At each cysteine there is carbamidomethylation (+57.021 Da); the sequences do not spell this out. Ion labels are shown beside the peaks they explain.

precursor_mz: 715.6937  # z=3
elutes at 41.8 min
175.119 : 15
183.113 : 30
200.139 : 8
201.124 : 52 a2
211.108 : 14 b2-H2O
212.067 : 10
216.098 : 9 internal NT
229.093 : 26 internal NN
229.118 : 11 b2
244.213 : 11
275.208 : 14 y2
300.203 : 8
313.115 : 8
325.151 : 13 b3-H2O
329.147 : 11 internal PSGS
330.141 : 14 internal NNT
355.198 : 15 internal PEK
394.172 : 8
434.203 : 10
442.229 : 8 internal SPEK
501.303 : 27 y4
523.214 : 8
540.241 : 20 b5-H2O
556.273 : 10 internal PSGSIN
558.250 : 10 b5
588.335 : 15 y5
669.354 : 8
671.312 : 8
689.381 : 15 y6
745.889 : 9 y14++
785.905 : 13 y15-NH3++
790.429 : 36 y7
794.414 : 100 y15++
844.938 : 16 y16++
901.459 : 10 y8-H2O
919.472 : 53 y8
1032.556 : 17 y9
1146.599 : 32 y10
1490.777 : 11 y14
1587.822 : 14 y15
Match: EVNNTPSGSINIETTSPEKK
Probability correct: 99%
Modified residues: none | Chemical formula: C89H149N25O36 | Calculated mass: 2144.0597 Da | Precursor error: -0.2 ppm | Intensity explained: 82% | Cleavages seen: 12 of 19 | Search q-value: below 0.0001 | Species: Entamoeba histolytica | Neutral mass: 2144.059 Da | Stretches of unproven order: E1-V2, S7-I10, P17-E18

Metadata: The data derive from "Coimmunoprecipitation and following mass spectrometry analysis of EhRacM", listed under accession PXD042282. This one is from Entamoeba histolytica HM-1:IMSS. Recorded for this sample: strain: HM-1:IMSS; material: trophozoites; genotype: empty vector (pEhEx-HA mock); treatment: DSP crosslinking; medium: BIS medium; extract: anti-HA co-immunoprecipitation eluate. Proteolysis: trypsin. Note that the instrument was Orbitrap Fusion Lumos.